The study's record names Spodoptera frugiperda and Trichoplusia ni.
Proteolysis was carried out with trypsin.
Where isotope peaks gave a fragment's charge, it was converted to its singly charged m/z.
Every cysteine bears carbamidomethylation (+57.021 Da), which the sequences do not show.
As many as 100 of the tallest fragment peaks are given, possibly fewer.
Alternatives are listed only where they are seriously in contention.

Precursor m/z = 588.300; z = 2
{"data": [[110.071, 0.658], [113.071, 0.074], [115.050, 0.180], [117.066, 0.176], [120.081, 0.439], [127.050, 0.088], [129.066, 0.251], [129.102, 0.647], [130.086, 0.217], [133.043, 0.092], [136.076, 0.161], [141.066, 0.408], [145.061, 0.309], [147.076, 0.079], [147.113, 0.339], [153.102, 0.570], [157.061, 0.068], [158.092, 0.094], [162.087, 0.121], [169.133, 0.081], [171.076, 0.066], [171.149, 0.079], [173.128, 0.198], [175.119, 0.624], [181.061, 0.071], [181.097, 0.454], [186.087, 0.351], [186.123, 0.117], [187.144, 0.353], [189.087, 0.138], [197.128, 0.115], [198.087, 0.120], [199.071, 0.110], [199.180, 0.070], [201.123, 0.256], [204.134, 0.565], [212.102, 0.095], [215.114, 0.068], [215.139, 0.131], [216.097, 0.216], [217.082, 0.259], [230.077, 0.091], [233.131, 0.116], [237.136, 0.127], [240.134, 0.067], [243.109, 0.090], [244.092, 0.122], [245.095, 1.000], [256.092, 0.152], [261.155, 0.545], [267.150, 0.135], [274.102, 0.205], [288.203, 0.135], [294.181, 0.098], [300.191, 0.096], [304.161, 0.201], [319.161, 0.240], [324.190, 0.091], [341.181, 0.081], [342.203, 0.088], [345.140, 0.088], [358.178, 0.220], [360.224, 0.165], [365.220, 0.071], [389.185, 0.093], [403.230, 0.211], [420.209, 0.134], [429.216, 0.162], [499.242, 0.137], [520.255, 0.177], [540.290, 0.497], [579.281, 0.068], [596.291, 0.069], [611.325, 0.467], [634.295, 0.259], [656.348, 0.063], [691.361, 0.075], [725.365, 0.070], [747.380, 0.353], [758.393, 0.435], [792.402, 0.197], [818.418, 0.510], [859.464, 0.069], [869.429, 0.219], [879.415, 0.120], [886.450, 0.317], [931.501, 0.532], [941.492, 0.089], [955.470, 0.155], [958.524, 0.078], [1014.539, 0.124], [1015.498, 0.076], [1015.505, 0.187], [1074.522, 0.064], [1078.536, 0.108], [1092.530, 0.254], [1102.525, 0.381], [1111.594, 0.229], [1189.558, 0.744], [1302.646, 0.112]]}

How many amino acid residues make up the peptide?
Length: 11 residues.

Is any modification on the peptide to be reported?
Yes, modified as follows: oxidation on M2.

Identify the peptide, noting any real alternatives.
PM(ox)LALNCVGGK, 98%

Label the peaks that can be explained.
y1-H2O = 129.102; y1-NH3 = 130.086; imm C(cam) = 133.043; y1 = 147.113; b2-CH4SO = 181.097; y2-H2O = 186.123; y2 = 204.134; b2 = 245.095; y3 = 261.155; b3-CH4SO = 294.181; b3 = 358.178; y4 = 360.224; b4-CH4SO = 365.220; b4 = 429.216; y5 = 520.255; y6 = 634.295; b6 = 656.348; y7 = 747.380; y8 = 818.418; y9 = 931.501; y10-CH4SO = 1014.539; y10 = 1078.536